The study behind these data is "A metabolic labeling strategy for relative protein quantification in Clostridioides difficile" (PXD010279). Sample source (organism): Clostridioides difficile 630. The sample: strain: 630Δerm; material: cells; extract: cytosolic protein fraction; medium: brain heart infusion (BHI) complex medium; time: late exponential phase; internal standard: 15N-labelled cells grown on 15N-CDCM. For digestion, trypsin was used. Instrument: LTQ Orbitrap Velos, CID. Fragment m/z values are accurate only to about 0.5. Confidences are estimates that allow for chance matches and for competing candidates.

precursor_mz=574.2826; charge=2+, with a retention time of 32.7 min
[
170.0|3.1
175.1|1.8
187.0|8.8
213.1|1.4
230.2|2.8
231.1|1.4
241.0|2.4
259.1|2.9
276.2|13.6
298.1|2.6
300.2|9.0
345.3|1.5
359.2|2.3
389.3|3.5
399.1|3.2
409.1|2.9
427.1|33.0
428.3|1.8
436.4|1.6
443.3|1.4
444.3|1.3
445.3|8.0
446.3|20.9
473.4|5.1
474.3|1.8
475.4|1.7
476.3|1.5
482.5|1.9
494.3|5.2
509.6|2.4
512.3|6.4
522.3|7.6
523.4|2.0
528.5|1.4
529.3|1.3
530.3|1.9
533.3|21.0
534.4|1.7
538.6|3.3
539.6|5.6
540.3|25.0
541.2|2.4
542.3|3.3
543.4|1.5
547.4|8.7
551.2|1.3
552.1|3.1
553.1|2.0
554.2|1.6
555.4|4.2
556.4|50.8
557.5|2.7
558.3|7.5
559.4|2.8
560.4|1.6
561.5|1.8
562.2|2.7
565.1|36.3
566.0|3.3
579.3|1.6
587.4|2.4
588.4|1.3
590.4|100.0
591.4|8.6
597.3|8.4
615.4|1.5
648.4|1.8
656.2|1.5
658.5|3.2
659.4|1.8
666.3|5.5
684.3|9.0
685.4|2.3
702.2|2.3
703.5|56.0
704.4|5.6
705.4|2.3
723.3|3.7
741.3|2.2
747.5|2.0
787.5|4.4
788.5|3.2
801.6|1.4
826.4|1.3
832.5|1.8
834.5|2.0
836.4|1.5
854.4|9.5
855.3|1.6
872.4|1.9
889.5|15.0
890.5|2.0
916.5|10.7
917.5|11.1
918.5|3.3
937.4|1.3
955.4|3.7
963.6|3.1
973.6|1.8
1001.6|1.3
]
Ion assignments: 276.2 y2, 389.3 y3, 446.3 y4, 533.3 y5, 590.4 y6, 703.5 y7, 889.5 y9, 259.1 b2, 445.3 b4, 558.3 b5, 702.2 b7, 241.0 b2-H2O, 298.1 b3-H2O, 427.1 b4-H2O, 540.3 b5-H2O, 597.3 b6-H2O, 684.3 b7-H2O, 741.3 b8-H2O, 854.4 b9-H2O, 955.4 b10-H2O, 565.1 precursor-H2O++, 534.4 y5 M+1, 541.2 b5-H2O M+1, 559.4 b5 M+1, 591.4 y6 M+1, 704.4 y7 M+1, 855.3 b9-H2O M+1, 890.5 y9 M+1
Possible peptides: {"EEGELGSGITR": "99%"}
Formula: C46H78N14O20
Calculated mass: 1146.5517 Da
Matched intensity: 61%
Bond coverage: 7 of 10
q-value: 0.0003
Residues whose order the peaks leave open: G3-E4, T10-R11